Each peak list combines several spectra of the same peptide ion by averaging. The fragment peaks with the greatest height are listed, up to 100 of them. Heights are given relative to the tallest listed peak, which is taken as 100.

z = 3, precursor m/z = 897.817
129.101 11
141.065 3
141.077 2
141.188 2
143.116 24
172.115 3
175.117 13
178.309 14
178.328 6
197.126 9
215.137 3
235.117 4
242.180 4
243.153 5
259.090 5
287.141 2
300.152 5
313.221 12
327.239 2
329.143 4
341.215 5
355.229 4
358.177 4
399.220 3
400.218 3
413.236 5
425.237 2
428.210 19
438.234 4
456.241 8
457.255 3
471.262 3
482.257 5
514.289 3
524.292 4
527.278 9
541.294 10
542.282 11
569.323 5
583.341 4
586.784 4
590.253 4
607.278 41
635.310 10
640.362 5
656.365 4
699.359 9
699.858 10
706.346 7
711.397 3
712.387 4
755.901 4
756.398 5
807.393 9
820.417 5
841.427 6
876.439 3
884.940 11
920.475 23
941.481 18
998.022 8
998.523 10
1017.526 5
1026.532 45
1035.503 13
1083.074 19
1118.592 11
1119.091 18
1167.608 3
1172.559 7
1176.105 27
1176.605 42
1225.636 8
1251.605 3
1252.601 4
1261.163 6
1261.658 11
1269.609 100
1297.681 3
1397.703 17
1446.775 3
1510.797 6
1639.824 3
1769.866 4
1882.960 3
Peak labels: 143.12 a2 | 175.12 y1 | 197.13 internal VP | 215.14 internal LT | 235.12 internal PH | 242.18 internal IK | 259.09 internal EE | 300.15 internal DAL | 313.22 a4 | 341.22 b4 | 355.23 internal ALGL | 399.22 internal VDAL | 413.24 internal GLLE | 438.23 b5-H2O | 456.24 b5 | 527.28 b6 | 586.78 y10++ | 590.25 y5-NH3 | 607.28 y5 | 635.31 y11++ | 640.36 b7 | 699.36 y12++ | 699.86 y12++ iso1 | 706.35 y6 | 755.90 y13++ | 756.40 y13++ iso1 | 807.39 y7 | 820.42 y14++ | 884.94 y15++ | 920.48 y8 | 941.48 y16++ | 998.02 y17++ | 998.52 y17++ iso1 | 1026.53 y18++ | 1035.50 y9 | 1083.07 y19++ | 1118.59 y20++ | 1119.09 y20++ iso1 | 1172.56 y10 | 1176.11 y21++ | 1176.61 y21++ iso1 | 1225.64 y22++ | 1251.61 y11-H2O | 1252.60 y11-H2O iso1 | 1261.16 y23++ | 1261.66 y23++ iso1 | 1269.61 y11 | 1397.70 y12 | 1510.80 y13 | 1639.82 y14
Sequence: VAAVDALGLLEEIKPHDLTVPYGDR
Match probability: 99%
Runners-up: none
Calculated mass: 2690.4279 Da
Cleavages seen: 20 of 24

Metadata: Sample origin: Escherichia coli. The fragments were produced by HCD.